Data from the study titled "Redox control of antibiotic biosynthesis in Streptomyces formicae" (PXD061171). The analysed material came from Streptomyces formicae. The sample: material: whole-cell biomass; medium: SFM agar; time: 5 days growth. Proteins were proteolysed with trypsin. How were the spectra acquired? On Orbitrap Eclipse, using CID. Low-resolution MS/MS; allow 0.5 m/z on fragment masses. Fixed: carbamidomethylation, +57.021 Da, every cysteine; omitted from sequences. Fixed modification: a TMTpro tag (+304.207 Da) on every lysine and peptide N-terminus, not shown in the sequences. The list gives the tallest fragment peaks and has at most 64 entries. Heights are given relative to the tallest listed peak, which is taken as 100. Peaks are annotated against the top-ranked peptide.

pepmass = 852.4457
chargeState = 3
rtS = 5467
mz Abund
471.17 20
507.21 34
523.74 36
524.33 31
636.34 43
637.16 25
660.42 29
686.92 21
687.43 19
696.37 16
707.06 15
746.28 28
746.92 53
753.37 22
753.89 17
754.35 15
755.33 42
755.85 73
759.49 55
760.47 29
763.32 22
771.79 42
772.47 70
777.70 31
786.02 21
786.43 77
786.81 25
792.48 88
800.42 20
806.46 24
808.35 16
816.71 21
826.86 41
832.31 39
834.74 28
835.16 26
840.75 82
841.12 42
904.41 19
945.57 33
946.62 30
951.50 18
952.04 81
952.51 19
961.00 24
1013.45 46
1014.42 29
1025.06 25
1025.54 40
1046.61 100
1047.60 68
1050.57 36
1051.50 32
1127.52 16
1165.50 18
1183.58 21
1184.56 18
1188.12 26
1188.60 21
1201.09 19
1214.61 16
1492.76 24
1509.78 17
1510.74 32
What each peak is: 507.21 y4+; 1013.45 y8+; 1183.58 y10+; 707.06 y13++; 1509.78 y14+; 755.85 y14++; 660.42 b3+; 759.49 b4+; 945.57 b6+; 1046.61 b7+; 1214.61 b9+; 686.92 b11++; 771.79 b13++; 904.41 b15++; 961.00 b16++; 1025.54 b17++; 1188.12 b20++; 951.50 b16-H2O++; 636.34 y5+ or b10++; 760.47 b4+ isotope; 1014.42 y8+ isotope; 1047.60 b7+ isotope; 1184.56 y10+ isotope
Best match: LELVGETPAGTGIYTIESTHY
Conf.: very strong, 99%
PTMs: only the fixed ones
Formula: C109[13C]7H180N24[15N]2O38
Theoretical neutral mass: 2554.3127 Da
Mass error: +1.0 ppm
Cleavages seen: 12 of 20
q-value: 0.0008
Protein: Uncharacterized protein (KY5_5610, A0A291QGE9)
Precursor neutral mass: 2554.315 Da
Termini: one end was not made by the enzyme
Order not shown by the fragments: L1-L3, G5-E6, G10-T11, G12-I13, Y14-T15, S18-H20